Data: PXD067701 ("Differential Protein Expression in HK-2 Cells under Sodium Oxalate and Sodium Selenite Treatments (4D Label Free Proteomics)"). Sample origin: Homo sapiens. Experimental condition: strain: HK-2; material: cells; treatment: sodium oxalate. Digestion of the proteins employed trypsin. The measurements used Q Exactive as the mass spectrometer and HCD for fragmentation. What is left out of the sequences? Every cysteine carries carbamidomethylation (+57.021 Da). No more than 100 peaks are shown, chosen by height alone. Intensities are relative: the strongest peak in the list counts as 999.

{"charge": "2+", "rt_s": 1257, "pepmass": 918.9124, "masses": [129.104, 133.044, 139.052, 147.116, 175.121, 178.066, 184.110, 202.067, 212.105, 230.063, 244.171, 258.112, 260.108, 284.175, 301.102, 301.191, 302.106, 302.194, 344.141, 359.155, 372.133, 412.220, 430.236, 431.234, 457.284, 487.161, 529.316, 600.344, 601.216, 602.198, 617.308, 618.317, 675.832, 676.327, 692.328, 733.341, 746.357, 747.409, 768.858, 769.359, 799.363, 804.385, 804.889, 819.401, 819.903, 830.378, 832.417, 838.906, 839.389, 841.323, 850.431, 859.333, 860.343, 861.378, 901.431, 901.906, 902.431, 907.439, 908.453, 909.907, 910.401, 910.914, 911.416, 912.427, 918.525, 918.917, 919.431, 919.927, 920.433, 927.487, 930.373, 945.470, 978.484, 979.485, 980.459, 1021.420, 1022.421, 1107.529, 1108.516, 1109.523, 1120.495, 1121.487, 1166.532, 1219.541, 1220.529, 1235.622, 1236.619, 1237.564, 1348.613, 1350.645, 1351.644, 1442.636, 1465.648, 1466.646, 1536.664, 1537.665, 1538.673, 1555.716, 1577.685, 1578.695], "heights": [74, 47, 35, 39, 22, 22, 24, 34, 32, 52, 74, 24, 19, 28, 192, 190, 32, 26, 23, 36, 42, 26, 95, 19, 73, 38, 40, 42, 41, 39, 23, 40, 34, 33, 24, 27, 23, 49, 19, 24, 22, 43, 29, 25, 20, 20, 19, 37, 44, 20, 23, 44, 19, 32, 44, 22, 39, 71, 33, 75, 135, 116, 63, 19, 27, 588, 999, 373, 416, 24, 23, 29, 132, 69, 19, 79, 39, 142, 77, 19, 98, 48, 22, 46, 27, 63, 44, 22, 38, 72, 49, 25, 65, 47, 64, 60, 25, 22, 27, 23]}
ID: QMTQEVVCDECPNVK, firm
PTMs: only the fixed ones; Intensity explained: 14%; Cleavages seen: 10 of 14; Protein match: DnaJ homolog subfamily B member 11 (DNAJB11, Q9UBS4); Location: 186-200; Species: Homo sapiens; Specificity: one end was not made by the enzyme
Fragment assignments:
| m/z | ion |
|---|---|
| 129.104 | y1-H2O |
| 133.044 | immonium C(cam) |
| 147.116 | y1 |
| 260.108 | b2 |
| 457.284 | y4 |
| 617.308 | y5 |
| 746.357 | y6 |
| 799.363 | b7-NH3 |
| 861.378 | y7 |
| 909.907 | p-H2O^2 |
| 910.401 | p-NH3^2 |
| 1021.420 | y8 |
| 1022.421 | y8 M+1 |
| 1120.495 | y9 |
| 1219.541 | y10 |
| 1348.613 | y11 |
| 1577.685 | y13 |
| 1578.695 | y13 M+1 |